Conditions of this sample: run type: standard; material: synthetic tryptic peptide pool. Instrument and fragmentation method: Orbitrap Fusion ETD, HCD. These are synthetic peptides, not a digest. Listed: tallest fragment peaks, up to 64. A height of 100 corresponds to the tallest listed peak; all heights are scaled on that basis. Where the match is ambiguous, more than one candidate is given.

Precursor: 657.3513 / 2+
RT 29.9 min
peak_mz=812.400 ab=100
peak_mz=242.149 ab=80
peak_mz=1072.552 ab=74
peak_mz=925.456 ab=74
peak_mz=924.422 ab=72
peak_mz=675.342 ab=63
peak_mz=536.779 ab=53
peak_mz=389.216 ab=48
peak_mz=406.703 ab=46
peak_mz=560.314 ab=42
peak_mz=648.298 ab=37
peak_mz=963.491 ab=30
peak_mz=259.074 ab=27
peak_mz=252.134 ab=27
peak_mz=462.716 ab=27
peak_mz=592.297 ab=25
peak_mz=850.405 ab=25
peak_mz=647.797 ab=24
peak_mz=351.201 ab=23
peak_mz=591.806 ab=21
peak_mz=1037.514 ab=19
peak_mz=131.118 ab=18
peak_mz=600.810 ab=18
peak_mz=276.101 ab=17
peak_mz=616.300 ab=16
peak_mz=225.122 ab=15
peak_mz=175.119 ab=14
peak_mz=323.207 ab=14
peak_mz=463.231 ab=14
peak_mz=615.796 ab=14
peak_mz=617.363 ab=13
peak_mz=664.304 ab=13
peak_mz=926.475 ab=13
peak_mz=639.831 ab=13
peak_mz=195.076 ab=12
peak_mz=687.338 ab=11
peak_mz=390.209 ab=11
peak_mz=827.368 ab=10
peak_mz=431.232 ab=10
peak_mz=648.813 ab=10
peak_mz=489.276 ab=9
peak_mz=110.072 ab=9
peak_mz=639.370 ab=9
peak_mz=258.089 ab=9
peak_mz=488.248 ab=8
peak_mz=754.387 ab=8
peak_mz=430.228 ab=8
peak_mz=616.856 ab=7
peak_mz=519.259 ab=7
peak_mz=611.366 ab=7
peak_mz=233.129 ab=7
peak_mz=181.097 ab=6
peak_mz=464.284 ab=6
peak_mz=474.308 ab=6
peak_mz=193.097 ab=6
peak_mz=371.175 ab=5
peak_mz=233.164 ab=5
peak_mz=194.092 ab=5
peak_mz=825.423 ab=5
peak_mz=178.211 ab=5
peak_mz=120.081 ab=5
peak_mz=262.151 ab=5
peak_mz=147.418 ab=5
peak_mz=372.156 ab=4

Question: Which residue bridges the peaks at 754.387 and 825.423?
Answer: The residue mass of alanine (A) is 71.037, which matches the gap of 71.036.

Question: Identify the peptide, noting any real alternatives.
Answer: LQFLHDAVQSR
P(correct): 99%

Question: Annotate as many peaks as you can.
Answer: 175.119 (y1), 262.151 (y2), 390.209 (y3), 489.276 (y4), 560.314 (y5), 675.342 (y6), 812.400 (y7), 406.703 (y7++), 1072.552 (y9), 536.779 (y9++), 600.810 (y10++), 242.149 (b2), 389.216 (b3), 754.387 (b6), 825.423 (b7), 591.806 (y10-H2O++), 592.297 (y10-NH3++), 225.122 (b2-NH3), 110.072 (imm(H)), 120.081 (imm(F))

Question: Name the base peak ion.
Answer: The ion y7 accounts for m/z 812.400: the last 7 residues (HDAVQSR), charge 1+.

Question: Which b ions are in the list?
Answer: b2, b3, b6 and b7.